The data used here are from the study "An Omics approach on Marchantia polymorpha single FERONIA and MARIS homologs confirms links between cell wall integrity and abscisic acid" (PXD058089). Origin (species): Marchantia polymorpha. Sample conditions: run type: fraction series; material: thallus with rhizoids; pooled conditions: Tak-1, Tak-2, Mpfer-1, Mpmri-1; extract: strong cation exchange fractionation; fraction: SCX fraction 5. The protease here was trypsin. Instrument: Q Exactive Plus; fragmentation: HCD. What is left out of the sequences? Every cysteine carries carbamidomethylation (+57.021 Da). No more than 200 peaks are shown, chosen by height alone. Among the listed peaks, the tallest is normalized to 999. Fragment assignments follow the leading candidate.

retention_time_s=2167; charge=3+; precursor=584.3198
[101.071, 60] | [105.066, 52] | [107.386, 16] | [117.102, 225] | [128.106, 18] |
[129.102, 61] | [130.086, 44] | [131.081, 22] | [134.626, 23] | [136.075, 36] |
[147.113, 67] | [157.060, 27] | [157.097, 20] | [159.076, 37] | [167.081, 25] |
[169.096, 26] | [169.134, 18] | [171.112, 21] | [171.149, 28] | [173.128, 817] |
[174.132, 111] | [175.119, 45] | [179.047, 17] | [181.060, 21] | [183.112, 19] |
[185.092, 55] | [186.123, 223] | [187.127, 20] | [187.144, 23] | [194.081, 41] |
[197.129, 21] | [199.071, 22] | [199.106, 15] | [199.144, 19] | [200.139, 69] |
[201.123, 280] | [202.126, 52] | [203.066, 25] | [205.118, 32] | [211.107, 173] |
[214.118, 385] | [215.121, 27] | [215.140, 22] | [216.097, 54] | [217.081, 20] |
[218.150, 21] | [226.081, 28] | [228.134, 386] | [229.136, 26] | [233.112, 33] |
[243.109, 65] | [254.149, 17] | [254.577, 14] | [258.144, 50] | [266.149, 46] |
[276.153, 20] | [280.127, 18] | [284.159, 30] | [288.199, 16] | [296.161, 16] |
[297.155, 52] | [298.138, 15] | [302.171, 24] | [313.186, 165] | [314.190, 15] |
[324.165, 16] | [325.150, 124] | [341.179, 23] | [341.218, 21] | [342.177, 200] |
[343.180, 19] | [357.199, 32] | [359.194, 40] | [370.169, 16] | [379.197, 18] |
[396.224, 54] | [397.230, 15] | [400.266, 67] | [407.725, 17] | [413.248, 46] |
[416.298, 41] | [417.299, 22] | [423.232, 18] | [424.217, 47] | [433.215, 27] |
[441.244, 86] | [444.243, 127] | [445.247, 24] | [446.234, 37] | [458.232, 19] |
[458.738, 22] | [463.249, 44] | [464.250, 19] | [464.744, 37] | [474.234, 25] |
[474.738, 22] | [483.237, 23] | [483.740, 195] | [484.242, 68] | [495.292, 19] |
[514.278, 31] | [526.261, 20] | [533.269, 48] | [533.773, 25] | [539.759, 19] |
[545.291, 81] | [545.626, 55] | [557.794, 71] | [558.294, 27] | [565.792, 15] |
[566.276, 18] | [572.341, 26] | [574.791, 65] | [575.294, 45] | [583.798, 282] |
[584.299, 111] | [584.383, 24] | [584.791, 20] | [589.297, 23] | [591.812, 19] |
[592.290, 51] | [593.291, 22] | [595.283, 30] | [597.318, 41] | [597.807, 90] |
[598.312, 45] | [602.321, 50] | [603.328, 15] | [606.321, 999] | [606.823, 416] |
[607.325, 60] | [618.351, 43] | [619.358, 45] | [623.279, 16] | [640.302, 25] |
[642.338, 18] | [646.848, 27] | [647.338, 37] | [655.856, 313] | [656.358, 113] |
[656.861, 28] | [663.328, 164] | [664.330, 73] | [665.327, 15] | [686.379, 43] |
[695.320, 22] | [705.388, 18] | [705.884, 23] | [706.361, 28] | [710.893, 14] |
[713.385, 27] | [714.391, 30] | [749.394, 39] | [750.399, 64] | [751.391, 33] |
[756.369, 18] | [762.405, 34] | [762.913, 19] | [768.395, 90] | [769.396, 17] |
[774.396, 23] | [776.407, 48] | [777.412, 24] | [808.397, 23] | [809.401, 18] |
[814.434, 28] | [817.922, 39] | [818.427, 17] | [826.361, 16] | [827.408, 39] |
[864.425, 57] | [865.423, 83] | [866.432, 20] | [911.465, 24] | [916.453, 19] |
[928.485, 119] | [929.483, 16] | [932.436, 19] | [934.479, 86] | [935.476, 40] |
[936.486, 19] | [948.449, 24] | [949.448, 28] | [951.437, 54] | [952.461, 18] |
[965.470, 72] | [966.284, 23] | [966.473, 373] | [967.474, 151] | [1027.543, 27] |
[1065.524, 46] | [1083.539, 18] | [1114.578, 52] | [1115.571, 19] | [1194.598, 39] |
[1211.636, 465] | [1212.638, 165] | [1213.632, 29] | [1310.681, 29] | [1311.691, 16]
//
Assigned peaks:
y1: 147.113
y2: 276.153
y4: 444.243
y5: 572.341
y6: 686.379
y7: 814.434
y7^2+: 407.725
y8: 928.485
y8^2+: 464.744
y9: 1027.543
y9^2+: 514.278
y10: 1114.578
y10^2+: 557.794
y11: 1211.636
y11^2+: 606.321
y12^2+: 655.856
y13^2+: 705.388
y14^2+: 762.405
b2: 228.134
b3: 342.177
b4: 441.244
y1-18: 129.102
y1-17: 130.086
y2-18: 258.144
y8-17: 911.465
y11-17: 1194.598
y11-18^2+: 597.318
y11-17^2+: 597.807
y12-18^2+: 646.848
y12-17^2+: 647.338
y15-17^2+: 817.922
b2-17: 211.107
b3-18: 324.165
b3-17: 325.150
b4-18: 423.232
b4-17: 424.217
b6-18: 619.358
a2: 200.139
a4: 413.248
int(PS-28): 157.097
int(PS-18): 167.081
int(PA): 169.096
int(VP-28): 169.134
int(VV-28): 171.149
int(PS): 185.092
int(NV-28): 186.123
int(VP): 197.129
int(VV): 199.144
int(NV): 214.118
int(QN): 243.109
int(VPS-18): 266.149
int(PAE-18): 280.127
int(VPS): 284.159
int(PAE): 298.138
int(NVV): 313.186
int(PSVNQ): 526.261
int(PSVNQN): 640.302
Imm-Q: 101.071
int(NV-28) 13C: 187.127
int(NV) 13C: 215.121
b2 13C: 229.136
int(NVV) 13C: 314.190
b3 13C: 343.180
y4 13C: 445.247
y10^2+ 13C: 558.294
y11-17^2+ 13C: 598.312
y11^2+ 13C: 606.823
y11^2+ 13C2: 607.325
y12^2+ 13C: 656.358
y12^2+ 13C2: 656.861
y13^2+ 13C: 705.884
y14^2+ 13C: 762.913
y15-17^2+ 13C: 818.427
y8 13C: 929.483
y11 13C: 1212.638
y11 13C2: 1213.632
Suggested sequence: VQNVVPSVNQNKPAEK 0.99
PTMs: none
Formula: C75H127N23O25
Matched intensity: 51%
Bonds covered: 13 of 15
Source protein: GRAM domain-containing protein (AXG93_392s1190, A0A176WSL9)
Species: Marchantia polymorpha
Precursor neutral mass: 1749.938 Da
Order not fixed by the main ion series: V1-Q2, P13-A14